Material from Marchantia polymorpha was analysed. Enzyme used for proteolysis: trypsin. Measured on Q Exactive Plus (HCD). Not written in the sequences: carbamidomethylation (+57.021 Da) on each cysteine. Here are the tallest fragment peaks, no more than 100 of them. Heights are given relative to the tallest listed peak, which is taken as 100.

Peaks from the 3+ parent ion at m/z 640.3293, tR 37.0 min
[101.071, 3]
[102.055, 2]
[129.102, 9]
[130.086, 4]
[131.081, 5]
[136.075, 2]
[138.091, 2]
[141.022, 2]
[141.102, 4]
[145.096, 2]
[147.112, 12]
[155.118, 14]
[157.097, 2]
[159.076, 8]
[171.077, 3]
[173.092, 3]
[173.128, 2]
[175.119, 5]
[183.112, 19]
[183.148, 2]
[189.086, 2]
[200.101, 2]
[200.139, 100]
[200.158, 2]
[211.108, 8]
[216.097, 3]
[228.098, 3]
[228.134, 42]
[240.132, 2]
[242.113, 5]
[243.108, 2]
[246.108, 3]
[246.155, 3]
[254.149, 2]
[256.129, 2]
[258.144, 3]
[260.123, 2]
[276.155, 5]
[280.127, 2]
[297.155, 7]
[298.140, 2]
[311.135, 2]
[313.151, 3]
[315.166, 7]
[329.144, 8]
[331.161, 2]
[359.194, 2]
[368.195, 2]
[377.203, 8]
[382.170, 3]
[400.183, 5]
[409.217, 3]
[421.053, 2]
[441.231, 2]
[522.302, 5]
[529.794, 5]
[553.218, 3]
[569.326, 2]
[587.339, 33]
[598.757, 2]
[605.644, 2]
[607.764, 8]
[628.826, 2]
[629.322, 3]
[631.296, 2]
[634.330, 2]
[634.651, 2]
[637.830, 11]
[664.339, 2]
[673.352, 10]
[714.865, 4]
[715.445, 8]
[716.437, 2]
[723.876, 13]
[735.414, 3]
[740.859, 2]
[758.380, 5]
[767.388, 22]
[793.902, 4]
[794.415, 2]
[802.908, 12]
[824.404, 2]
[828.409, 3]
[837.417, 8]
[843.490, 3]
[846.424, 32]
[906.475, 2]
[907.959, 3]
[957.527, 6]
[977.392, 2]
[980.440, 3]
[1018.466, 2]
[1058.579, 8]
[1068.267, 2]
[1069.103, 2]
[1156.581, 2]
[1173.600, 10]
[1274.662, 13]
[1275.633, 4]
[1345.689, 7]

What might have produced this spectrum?
NLSASTATDTNQKPLTEK
P(correct): 99%

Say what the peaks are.
101.071 immonium Q
102.055 immonium E
129.102 y1-H2O
130.086 y1-NH3
131.081 internal-SA-CO
145.096 internal-TA-CO
147.112 y1
159.076 internal-SA
171.077 internal-ST-H2O
173.092 internal-TA
189.086 internal-ST
200.139 a2
211.108 b2-NH3
216.097 internal-TN
228.098 internal-SAS-H2O
228.134 b2
242.113 internal-AST-H2O
243.108 internal-NQ
246.108 internal-SAS
258.144 y2-H2O
260.123 internal-AST
276.155 y2
297.155 b3-H2O
298.140 b3-NH3
315.166 b3
331.161 internal-ASTA
359.194 y3-H2O
368.195 b4-H2O
377.203 y3
441.231 internal-PLTE
529.794 y9 2+
569.326 y5-H2O
587.339 y5
628.826 y11-H2O 2+
629.322 y11-NH3 2+
634.330 parent-H2O 3+
634.651 parent-NH3 3+
637.830 y11 2+
664.339 y12-H2O 2+
673.352 y12 2+
714.865 y13-H2O 2+
723.876 y13 2+
758.380 y14-H2O 2+
767.388 y14 2+
793.902 y15-H2O 2+
802.908 y15 2+
837.417 y16-H2O 2+
843.490 y7
846.424 y16 2+
957.527 y8
1058.579 y9
1156.581 y10-NH3
1173.600 y10
1274.662 y11
1345.689 y12